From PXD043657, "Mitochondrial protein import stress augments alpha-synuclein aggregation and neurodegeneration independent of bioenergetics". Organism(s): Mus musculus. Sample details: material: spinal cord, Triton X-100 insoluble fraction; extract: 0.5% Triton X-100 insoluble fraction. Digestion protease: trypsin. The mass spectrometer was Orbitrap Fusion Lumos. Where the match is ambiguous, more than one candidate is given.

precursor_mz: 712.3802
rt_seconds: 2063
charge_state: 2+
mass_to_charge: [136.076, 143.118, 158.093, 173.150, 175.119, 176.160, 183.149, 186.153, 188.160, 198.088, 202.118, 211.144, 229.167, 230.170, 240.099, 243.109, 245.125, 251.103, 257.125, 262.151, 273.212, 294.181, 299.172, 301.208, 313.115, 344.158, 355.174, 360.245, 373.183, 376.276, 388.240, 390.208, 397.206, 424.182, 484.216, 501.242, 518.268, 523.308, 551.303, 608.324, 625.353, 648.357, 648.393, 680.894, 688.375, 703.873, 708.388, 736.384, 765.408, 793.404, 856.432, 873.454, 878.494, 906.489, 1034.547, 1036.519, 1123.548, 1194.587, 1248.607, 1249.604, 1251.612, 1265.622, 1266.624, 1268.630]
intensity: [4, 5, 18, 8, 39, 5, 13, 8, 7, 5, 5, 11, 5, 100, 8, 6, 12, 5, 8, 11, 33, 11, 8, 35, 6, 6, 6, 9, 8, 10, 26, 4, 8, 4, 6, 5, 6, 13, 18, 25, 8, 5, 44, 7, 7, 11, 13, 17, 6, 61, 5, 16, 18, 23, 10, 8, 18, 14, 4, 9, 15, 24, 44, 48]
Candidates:
- [TMT6plex]-ASYGQGLQQSR, probability 99%
Modified residues: a TMT 6/10/11-plex tag on the N-terminus
Calculated monoisotopic mass: 1422.7418 Da
Error: +2.8 ppm
Share of listed intensity explained: 62%
Backbone bonds with an ion: 10 of 10
Source protein: Laminin subunit alpha-1 (Lama1, P19137)
Protein's organism: Mus musculus
Assigned peaks: 136.076 [imm. Y]; 158.093 [y1-17]; 175.119 [y1]; 230.170 [tag ion]; 243.109 [int. GQG]; 245.125 [y2-17]; 251.103 [int. SY]; 257.125 [int. QQ]; 262.151 [y2]; 273.212 [a1]; 299.172 [int. QGL]; 301.208 [b1]; 344.158 [int. QQS]; 360.245 [a2]; 373.183 [y3-17]; 388.240 [b2]; 390.208 [y3]; 501.242 [y4-17]; 518.268 [y4]; 523.308 [a3]; 551.303 [b3]; 608.324 [b4]; 688.375 [y6]; 708.388 [a5]; 736.384 [b5]; 765.408 [a6]; 793.404 [b6]; 856.432 [y8-17]; 873.454 [y8]; 878.494 [a7]; 906.489 [b7]; 1034.547 [b8]; 1036.519 [y9]; 1123.548 [y10]